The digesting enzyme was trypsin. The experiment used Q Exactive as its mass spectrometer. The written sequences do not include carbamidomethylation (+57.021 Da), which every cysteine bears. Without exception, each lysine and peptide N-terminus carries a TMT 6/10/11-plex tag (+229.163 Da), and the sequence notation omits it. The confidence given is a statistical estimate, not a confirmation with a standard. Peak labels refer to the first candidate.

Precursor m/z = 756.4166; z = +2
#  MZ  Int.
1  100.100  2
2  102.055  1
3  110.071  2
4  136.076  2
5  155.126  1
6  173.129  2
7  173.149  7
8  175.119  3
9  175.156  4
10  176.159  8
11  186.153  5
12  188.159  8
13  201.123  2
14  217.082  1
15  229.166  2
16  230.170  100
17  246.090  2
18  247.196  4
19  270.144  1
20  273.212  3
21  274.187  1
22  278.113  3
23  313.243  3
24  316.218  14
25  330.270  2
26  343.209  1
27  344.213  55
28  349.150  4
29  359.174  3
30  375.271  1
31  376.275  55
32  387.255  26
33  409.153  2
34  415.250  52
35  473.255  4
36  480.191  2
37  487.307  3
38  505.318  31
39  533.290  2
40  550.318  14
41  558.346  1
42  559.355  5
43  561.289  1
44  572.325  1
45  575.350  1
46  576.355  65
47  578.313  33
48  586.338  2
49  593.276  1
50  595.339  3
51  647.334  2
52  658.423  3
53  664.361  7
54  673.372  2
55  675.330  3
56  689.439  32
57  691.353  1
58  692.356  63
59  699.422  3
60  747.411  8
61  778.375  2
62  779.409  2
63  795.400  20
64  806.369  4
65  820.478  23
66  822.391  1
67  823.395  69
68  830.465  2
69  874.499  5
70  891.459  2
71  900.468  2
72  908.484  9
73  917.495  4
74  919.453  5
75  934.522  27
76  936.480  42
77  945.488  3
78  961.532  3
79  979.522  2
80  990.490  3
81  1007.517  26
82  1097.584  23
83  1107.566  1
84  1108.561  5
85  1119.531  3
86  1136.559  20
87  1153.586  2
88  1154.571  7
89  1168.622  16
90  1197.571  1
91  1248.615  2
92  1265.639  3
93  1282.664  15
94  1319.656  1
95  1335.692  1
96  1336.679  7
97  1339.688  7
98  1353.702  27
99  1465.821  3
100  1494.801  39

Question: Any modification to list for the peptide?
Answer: Modifications to report: none.

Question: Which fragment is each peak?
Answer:
376.275 → y(1) +K
505.318 → y(2) +E
576.355 → y(3) +A
689.439 → y(4) +I
820.478 → y(5) +M
934.522 → y(6) +N
1097.584 → y(7) +Y
1168.622 → y(8) +A
344.213 → b(1) +N
415.250 → b(2) +A
578.313 → b(3) +Y
692.356 → b(4) +N
823.395 → b(5) +M
936.480 → b(6) +I
1007.517 → b(7) +A
1136.559 → b(8) +E
487.307 → y(2)-H2O
558.346 → y(3)-H2O
917.495 → y(6)-NH3
561.289 → b(3)-NH3
675.330 → b(4)-NH3
806.369 → b(5)-NH3
919.453 → b(6)-NH3
990.490 → b(7)-NH3
1119.531 → b(8)-NH3
316.218 → a(1)
387.255 → a(2)
550.318 → a(3)
664.361 → a(4)
795.400 → a(5)
908.484 → a(6)
979.522 → a(7)
1108.561 → a(8)
747.411 → p-H2O 2+
246.090 → internal NM
278.113 → internal YN
349.150 → internal AYN
359.174 → internal NMI
409.153 → internal YNM
480.191 → internal AYNM
102.055 → Imm-E
136.076 → Imm-Y
230.170 → cleaved tag

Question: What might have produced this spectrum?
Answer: NAYNMIAEK (confidence 0.99)

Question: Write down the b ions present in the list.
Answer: b1, b2, b3, b4, b5, b6, b7 and b8.

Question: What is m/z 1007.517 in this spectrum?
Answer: The peak at m/z 1007.517 is the ion b(7), which here means the first 7 residues (NAYNMIA), charge 1+.

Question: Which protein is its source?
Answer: SDR family NAD(P)-dependent oxidoreductase (G0Z46_03965, A0A6G4QCZ0), residues 63 to 71; it is shared, with other genes numbering 6.

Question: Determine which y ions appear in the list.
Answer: y1, y2, y3, y4, y5, y6, y7 and y8.